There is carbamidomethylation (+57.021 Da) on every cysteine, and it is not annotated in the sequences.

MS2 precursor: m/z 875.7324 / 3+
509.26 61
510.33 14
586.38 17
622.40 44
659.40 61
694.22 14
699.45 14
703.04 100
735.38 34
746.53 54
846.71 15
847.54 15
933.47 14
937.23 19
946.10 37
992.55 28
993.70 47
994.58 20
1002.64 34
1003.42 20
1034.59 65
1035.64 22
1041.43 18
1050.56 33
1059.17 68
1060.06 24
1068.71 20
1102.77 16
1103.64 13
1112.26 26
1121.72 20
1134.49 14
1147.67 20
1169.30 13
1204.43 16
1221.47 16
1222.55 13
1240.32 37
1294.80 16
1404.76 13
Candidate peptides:
* NSSNSGGSQNSNSPWEQEIISQFK, 0.90
Mods: none; Formula: C109H165N33O43; Bond coverage: 13 of 23; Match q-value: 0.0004; From protein: Uncharacterized protein (mhp493, Q600G2); Protein's organism: Mesomycoplasma hyopneumoniae; Measured neutral mass: 2624.175 Da
Peak annotations:
509.26,y4
622.40,y5
735.38,y6
992.55,y8
1121.72,y9
1404.76,y11
703.04,y11(2+)
746.53,y12(2+)
1068.71,y19(2+)
1112.26,y20(2+)
1169.30,y21(2+)
933.47,b10
1134.49,b12
1221.47,b13
946.10,b18(2+)
1002.64,b19(2+)
1059.17,b20(2+)
1102.77,b21(2+)
1240.32,b23(2+)
993.70,b19-H2O(2+)
510.33,y4 M+1
1222.55,b13 M+1

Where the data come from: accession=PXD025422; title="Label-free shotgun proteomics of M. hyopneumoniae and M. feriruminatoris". Species listed for the study: Mesomycoplasma hyopneumoniae 232 and Mycoplasma feriruminatoris. enzyme=trypsin. Spectra from LTQ Orbitrap Velos, fragmentation method CID. Fragment m/z values are accurate only to about 0.5.